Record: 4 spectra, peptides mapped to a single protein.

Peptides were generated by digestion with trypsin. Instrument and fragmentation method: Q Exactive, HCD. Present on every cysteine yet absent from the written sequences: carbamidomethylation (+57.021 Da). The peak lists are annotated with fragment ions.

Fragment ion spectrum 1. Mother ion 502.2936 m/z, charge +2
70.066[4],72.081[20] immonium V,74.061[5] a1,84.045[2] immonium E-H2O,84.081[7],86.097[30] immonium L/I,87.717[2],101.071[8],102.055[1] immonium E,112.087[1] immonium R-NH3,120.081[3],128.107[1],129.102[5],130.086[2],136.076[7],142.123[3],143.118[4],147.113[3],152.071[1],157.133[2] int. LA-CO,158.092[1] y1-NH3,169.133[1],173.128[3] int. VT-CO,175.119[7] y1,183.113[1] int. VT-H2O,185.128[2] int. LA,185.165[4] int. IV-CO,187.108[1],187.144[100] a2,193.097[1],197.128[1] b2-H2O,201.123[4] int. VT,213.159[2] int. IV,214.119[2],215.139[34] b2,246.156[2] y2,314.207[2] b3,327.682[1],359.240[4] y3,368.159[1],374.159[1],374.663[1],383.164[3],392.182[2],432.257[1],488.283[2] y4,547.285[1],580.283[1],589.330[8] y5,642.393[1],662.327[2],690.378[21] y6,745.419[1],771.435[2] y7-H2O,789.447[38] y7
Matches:
* TIVTTELAR, 99%

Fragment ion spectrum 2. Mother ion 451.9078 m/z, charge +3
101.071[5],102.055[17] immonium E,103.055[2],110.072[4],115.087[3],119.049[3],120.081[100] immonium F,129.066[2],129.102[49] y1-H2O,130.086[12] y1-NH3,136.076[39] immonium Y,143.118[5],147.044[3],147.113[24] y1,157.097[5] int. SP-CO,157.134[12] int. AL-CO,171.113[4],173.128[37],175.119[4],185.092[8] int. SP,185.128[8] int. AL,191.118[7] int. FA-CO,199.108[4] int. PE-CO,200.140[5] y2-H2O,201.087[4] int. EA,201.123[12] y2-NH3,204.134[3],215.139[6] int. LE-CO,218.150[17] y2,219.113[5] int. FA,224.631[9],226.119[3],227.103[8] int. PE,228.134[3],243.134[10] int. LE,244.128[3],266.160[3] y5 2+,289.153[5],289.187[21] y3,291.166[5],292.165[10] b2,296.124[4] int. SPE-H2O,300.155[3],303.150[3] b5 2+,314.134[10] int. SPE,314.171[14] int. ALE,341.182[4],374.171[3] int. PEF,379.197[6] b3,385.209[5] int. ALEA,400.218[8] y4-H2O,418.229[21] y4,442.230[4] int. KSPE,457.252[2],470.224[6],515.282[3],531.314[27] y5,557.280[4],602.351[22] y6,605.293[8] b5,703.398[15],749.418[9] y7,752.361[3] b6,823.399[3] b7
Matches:
* YKSPEFALEAAK, 99%

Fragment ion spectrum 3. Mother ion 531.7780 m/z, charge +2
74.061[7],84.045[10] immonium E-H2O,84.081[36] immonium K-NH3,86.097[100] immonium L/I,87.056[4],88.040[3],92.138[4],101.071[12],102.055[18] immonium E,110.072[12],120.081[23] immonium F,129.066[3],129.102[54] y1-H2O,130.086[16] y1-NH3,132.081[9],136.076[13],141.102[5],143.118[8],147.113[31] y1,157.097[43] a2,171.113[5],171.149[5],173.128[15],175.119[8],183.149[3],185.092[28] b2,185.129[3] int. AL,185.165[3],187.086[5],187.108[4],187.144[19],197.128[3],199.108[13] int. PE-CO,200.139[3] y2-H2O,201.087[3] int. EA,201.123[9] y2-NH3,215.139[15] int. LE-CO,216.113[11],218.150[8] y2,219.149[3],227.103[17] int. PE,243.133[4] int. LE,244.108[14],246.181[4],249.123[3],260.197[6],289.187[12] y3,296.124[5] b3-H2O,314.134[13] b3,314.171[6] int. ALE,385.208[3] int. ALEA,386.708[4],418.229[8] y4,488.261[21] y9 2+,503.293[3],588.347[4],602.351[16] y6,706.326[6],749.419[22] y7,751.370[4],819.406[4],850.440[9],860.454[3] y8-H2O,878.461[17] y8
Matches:
* SPEFALEAAK, 99%

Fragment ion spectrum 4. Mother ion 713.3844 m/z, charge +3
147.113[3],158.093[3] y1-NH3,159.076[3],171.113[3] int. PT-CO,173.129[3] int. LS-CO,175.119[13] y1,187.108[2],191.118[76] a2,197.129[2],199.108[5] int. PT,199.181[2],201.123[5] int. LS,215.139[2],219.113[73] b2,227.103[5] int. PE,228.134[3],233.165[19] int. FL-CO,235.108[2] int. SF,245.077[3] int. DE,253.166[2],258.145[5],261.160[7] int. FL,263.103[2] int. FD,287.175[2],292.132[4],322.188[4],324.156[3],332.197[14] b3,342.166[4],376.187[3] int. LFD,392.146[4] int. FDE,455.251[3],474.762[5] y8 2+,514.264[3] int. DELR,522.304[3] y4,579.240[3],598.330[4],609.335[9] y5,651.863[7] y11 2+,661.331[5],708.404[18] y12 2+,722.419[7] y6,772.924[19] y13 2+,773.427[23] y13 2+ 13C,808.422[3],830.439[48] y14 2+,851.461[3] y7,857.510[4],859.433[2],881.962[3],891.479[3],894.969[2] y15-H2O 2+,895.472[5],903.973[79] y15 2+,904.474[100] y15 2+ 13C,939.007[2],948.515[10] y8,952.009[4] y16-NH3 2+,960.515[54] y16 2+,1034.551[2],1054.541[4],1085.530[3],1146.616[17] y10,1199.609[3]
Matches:
* AFLFDELRPTPELSFTVR, 99%

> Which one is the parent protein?
Phosphoglucomutase (Cthe_1265, A3DEW8, Acetivibrio thermocellus).

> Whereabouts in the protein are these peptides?
YKSPEFALEAAK (94-105), SPEFALEAAK (96-105), AFLFDELRPTPELSFTVR (114-131), TIVTTELAR (355-363).

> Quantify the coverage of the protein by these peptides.
The protein has 578 residues and they cover 39 of them (7%).